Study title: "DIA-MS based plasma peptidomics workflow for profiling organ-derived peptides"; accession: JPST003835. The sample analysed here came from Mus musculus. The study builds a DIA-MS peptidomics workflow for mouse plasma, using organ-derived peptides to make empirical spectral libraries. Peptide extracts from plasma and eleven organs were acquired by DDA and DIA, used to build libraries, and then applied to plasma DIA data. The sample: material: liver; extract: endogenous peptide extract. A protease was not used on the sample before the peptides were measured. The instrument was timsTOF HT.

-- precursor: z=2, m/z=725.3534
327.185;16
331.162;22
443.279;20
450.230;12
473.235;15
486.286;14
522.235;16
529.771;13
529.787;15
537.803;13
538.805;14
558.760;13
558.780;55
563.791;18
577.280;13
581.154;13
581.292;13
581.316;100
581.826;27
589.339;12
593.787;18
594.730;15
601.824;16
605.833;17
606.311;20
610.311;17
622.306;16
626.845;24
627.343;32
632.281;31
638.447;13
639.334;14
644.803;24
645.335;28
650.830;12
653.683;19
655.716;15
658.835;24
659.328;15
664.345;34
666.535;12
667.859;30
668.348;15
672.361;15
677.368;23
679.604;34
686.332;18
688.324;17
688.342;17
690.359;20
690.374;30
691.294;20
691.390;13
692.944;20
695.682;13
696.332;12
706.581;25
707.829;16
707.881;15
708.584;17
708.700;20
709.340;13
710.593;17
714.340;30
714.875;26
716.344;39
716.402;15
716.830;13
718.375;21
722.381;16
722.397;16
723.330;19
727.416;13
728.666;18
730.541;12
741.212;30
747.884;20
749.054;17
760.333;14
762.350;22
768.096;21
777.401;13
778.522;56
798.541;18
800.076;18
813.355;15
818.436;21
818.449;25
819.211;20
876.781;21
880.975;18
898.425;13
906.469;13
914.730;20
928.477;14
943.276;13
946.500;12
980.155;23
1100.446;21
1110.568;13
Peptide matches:
1. (+42.01)-MDSKQQTVRLSD	99%
Formula: C58H100N18O23S; Calculated monoisotopic mass: 1448.6929 Da; Mass error: -0.5 ppm; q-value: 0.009; Measured neutral mass: 1448.692 Da
Fragment assignments: 331.16 is internal DSK, 473.24 is y(4)-NH3, 537.80 is y(9)++, 558.78 is b(9)++, 581.32 is y(10)++, 589.34 is y(5), 606.31 is b(10)-H2O++, 632.28 is b(5), 658.84 is b(11)++, 672.36 is y(6)-H2O, 690.37 is y(6), 716.34 is prec-H2O++, 716.83 is prec-NH3++, 760.33 is b(6), 818.44 is y(7), 928.48 is y(8)-H2O, 946.50 is y(8)